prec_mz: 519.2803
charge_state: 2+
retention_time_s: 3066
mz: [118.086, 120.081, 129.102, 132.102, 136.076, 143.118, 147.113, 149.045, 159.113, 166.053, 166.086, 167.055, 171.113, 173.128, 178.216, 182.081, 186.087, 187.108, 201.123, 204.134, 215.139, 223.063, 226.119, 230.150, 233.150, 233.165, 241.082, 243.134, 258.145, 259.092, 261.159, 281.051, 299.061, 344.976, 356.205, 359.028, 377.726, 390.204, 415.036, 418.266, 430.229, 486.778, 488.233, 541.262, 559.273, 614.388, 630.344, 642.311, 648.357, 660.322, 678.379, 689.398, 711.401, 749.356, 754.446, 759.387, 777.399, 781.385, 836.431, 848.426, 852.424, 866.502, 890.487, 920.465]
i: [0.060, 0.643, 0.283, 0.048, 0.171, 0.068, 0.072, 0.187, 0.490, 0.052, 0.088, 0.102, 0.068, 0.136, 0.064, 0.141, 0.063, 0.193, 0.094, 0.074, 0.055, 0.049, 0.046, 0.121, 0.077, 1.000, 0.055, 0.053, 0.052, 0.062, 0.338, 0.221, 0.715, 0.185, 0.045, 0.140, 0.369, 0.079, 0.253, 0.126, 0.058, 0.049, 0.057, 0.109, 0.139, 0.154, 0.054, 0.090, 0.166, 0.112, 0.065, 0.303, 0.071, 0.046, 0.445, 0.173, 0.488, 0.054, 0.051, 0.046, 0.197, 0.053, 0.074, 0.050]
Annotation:
- 118.086: y1
- 120.081: imm. F
- 201.123: y2-H2O
- 233.165: a2
- 261.159: b2
- 390.204: b3
- 418.266: y4
- 430.229: internal ETKA
- 488.233: internal EETK
- 630.344: y6-H2O
- 648.357: y6
- 759.387: y7-H2O
- 777.399: y7
- 890.487: y8
- 920.465: b8
Suggested sequence: FLEETKATV
Conf.: high
Elemental formula: C47H76N10O16
Matched intensity: 34%
Bond coverage: 5 of 8
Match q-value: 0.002
Protein: Apolipoprotein B-100 (APOB, P04114)
Taxon: Homo sapiens
Stretches of unproven order: E4-T5, K6-T8

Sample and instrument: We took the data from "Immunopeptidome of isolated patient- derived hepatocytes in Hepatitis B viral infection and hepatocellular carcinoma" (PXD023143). Taxon: Homo sapiens. Sample conditions: extract: HLA-I bound peptides (immunoprecipitation). No protease was added before measurement. Tandem mass spectra were obtained on Orbitrap Fusion Lumos by means of HCD fragmentation.